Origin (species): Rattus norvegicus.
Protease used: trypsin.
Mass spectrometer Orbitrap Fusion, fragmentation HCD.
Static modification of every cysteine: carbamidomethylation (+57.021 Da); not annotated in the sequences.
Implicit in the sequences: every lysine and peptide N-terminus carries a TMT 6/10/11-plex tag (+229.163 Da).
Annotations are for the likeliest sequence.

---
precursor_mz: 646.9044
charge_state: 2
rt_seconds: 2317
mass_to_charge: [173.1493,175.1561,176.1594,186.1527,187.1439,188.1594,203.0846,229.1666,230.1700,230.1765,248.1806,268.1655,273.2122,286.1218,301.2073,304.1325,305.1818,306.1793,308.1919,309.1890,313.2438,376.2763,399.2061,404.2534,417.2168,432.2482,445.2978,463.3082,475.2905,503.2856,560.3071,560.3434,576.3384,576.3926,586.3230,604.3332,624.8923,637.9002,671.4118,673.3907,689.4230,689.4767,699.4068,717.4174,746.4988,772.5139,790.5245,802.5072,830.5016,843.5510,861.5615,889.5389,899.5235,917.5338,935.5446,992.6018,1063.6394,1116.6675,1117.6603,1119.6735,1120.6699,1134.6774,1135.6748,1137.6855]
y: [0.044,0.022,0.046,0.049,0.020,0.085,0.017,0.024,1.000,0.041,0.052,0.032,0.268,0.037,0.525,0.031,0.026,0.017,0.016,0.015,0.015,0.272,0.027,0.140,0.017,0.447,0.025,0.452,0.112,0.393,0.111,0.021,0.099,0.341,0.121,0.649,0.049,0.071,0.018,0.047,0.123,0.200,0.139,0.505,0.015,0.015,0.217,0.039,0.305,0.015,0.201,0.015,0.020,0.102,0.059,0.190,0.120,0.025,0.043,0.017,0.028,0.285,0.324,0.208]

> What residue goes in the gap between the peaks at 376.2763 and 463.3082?
For a gap of 87.0319, the match is serine (S), with residue mass 87.0320.

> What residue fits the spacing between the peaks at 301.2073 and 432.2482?
For a gap of 131.0409, the match is methionine (M), with residue mass 131.0405.

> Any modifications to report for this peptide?
No modification to report.

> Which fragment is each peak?
| m/z | ion |
|---|---|
| 203.08 | internal MA |
| 230.17 | cleaved tag |
| 273.21 | a1 |
| 286.12 | internal MAT-H2O |
| 301.21 | b1 |
| 304.13 | internal MAT |
| 376.28 | y1 |
| 404.25 | a2 |
| 417.22 | internal MATL |
| 432.25 | b2 |
| 445.30 | y2-H2O |
| 463.31 | y2 |
| 475.29 | a3 |
| 503.29 | b3 |
| 576.34 | a4 |
| 576.39 | y3 |
| 586.32 | b4-H2O |
| 604.33 | b4 |
| 637.90 | precursor-H2O++ |
| 689.42 | a5 |
| 689.48 | y4 |
| 699.41 | b5-H2O |
| 717.42 | b5 |
| 772.51 | y5-H2O |
| 790.52 | y5 |
| 802.51 | a6 |
| 830.50 | b6 |
| 843.55 | y6-H2O |
| 861.56 | y6 |
| 889.54 | a7 |
| 899.52 | b7-H2O |
| 917.53 | b7 |
| 992.60 | y7 |

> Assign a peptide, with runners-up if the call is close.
{"AMATLLSK": "99%"}